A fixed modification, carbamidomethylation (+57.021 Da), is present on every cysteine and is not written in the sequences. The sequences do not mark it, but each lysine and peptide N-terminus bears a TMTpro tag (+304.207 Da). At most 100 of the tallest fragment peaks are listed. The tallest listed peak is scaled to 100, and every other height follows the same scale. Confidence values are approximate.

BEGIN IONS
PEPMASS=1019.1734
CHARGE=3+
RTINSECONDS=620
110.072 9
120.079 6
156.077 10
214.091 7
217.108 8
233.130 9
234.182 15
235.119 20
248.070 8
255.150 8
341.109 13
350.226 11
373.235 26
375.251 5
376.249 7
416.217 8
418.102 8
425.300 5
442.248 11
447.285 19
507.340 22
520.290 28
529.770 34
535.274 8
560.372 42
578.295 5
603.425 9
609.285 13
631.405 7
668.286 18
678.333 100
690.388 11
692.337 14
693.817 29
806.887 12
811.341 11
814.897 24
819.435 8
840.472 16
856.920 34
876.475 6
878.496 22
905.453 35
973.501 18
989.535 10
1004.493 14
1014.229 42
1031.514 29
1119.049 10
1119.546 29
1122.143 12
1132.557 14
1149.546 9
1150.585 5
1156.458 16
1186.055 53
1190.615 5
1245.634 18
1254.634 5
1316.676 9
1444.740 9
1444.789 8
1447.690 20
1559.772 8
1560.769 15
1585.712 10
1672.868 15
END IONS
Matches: {"AALANEDCPHIDQALTPDEGLPFTR": "99%"}
Modifications: only the fixed ones; Error: -1.9 ppm; Matched intensity: 32%; Backbone bonds with an ion: 17 of 24; Organism: Homo sapiens; Neutral mass: 3054.498 Da; Order not fixed by the main ion series: N5-D7, P17-D18, G20-L21, P22-R25
Labelled peaks: 110.072 is imm H, 120.079 is imm F, 376.249 is b1, 447.285 is b2, 520.290 is y4, 560.372 is b3, 609.285 is int. PDEGLP, 631.405 is b4, 690.388 is y6, 692.337 is b10^2+, 819.435 is y7, 905.453 is y16^2+, 989.535 is b7, 1004.493 is b16-17^2+, 1031.514 is y9, 1119.049 is b18^2+, 1132.557 is y10, 1149.546 is b8, 1245.634 is y11, 1316.676 is y12, 1444.740 is y13, 1559.772 is y14, 1560.769 is y14 iso1, 1672.868 is y15

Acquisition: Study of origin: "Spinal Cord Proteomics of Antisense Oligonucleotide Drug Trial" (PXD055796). The specimen is from Homo sapiens. The sample: run type: fraction series; material: spinal cord tissue; extract: high-pH reversed-phase peptide fraction; fraction: 58. Protease: trypsin. Fragmentation by HCD; spectra measured on Orbitrap Astral.